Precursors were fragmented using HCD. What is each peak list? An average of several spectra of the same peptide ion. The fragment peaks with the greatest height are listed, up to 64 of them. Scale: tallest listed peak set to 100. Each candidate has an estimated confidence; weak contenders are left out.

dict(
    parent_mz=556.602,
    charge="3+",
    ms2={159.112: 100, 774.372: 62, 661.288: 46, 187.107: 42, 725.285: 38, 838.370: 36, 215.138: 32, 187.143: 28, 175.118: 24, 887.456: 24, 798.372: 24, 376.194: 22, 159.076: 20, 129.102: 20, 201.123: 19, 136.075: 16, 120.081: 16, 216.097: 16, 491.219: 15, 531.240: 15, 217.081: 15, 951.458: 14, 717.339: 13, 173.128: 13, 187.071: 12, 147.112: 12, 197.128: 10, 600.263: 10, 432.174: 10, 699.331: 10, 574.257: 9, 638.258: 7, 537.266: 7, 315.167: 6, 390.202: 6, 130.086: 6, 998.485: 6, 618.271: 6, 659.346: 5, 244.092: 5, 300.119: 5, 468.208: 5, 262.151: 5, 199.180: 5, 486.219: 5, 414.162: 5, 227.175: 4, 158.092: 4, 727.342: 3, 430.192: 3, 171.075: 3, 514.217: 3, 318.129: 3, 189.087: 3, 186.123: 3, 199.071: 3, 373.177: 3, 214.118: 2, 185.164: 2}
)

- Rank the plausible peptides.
  SVTDTNVILSM(ox)DNSR (99%)

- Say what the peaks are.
  y1-NH3 at 158.092 | a2 at 159.112 | int. VT-CO at 173.128 | y1 at 175.118 | int. NV-CO at 186.123 | b2 at 187.107 | int. TD-CO at 189.087 | int. TD-H2O at 199.071 | int. IL-CO at 199.180 | int. VT at 201.123 | int. NV at 214.118 | int. TN at 216.097 | int. TD at 217.081 | int. IL at 227.175 | y2 at 262.151 | int. TDT-H2O at 300.119 | int. TNV at 315.167 | int. TDT at 318.129 | y3 at 376.194 | int. DTNV at 430.192 | int. TDTN at 432.174 | b5-H2O at 486.219 | y4 at 491.219 | y5-CH4SO at 574.257 | b6-H2O at 600.263 | b6 at 618.271 | y5 at 638.258 | y6-CH4SO at 661.288 | b7-H2O at 699.331 | b7 at 717.339 | y6 at 725.285 | y7-CH4SO at 774.372 | y7 at 838.370 | y8-CH4SO at 887.456 | y8 at 951.458

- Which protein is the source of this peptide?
  Keratin, type II cytoskeletal 2 epidermal (KRT2, P35908), residues 327 to 341.

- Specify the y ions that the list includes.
  y1, y2, y3, y4, y5, y6, y7 and y8.